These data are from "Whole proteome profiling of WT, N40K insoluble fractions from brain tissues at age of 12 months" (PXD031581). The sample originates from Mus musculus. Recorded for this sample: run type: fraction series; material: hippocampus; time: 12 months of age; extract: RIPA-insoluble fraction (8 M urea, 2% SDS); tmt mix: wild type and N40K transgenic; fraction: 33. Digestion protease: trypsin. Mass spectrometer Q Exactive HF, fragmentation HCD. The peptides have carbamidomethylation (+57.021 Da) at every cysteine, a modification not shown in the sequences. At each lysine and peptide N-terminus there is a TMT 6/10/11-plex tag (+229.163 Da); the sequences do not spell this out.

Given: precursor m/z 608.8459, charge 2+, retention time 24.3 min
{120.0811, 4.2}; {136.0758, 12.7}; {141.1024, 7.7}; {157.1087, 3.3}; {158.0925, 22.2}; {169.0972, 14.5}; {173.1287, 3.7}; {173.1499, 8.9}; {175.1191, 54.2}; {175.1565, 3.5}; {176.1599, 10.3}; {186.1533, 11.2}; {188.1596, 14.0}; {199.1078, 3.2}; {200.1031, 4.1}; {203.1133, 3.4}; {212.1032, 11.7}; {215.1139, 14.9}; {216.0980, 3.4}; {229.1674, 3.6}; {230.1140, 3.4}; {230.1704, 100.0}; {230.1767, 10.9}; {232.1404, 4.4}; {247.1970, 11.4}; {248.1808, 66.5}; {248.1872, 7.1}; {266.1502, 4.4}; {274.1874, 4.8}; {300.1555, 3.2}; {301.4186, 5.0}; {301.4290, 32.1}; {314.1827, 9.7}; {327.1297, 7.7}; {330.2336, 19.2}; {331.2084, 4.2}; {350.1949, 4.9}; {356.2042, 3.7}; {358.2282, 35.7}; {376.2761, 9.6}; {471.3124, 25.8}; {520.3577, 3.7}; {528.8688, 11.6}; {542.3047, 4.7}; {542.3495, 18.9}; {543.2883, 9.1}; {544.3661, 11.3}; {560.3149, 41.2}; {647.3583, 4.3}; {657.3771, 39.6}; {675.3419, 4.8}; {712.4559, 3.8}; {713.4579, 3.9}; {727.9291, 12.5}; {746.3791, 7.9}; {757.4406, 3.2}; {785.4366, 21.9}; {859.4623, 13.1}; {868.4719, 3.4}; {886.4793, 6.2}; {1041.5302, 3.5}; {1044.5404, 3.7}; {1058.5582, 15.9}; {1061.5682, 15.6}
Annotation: 175.1191 is y1, 232.1404 is y2, 331.2084 is y3, 560.3149 is y5, 675.3419 is y6, 746.3791 is y7, 859.4623 is y8, 358.2282 is b1, 471.3124 is b2, 542.3495 is b3, 657.3771 is b4, 785.4366 is b5, 886.4793 is b6, 157.1087 is y1-H2O, 158.0925 is y1-NH3, 215.1139 is y2-NH3, 314.1827 is y3-NH3, 542.3047 is y5-H2O, 543.2883 is y5-NH3, 868.4719 is b6-H2O, 330.2336 is a1, 757.4406 is a5, 212.1032 is int(QT-H2O), 230.1140 is int(QT), 300.1555 is int(LAN[+0.9840]), 230.1704 is intact tag
Candidate sequences:
1. QLAN[+0.9840]QTVGR: firm, 99%
Elemental formula: C48[13C]4H90N15[15N]O17
Monoisotopic mass: 1215.6774 Da
Intensity explained: 57%
Bonds covered: 8 of 8
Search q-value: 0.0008